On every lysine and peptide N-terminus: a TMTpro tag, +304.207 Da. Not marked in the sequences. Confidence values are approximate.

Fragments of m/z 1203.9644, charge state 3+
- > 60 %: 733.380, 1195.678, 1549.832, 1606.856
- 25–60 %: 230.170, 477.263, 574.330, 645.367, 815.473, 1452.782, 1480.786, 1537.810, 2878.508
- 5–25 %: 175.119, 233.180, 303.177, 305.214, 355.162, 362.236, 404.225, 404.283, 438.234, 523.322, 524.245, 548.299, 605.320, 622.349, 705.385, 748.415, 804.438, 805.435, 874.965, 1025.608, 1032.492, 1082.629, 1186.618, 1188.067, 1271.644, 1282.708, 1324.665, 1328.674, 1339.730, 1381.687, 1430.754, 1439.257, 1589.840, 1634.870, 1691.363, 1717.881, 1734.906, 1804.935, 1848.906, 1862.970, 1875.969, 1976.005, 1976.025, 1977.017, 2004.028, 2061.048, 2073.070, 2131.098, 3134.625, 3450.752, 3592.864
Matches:
- GDAGQP(+15.99)GEKGP(+15.99)P(+15.99)GAQGPP(+15.99)GSP(+15.99)GPLGIAGLTGAR (prob. 0.70)
Precursor neutral mass: 3608.871 Da
Annotated peaks: 175.119: y(1) | 303.177: y(3) | 404.225: y(4) | 574.330: y(6) | 645.367: y(7) | 815.473: y(9) | 1025.608: y(11) | 1082.629: y(12) | 1195.678: y(13) | 1282.708: y(14) | 1339.730: y(15) | 1452.782: y(16) | 1549.832: y(17) | 1606.856: y(18) | 1734.906: y(19) | 1862.970: y(21) | 1976.025: y(22) | 1439.257: y(28)++ | 362.236: b(1) | 477.263: b(2) | 548.299: b(3) | 605.320: b(4) | 733.380: b(5) | 1032.492: b(8) | 1634.870: b(11) | 1804.935: b(13) | 1875.969: b(14) | 2004.028: b(15) | 2061.048: b(16) | 1589.840: y(18)-NH3 | 1717.881: y(19)-NH3 | 705.385: a(5) | 355.162: internal P(+15.99)P(+15.99)GA | 438.234: internal P(+15.99)GPLG | 524.245: internal P(+15.99)GAQGP | 305.214: intact tag

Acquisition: The sample was sourced from Mus musculus. Digestion: trypsin. Recorded on Orbitrap Fusion Lumos.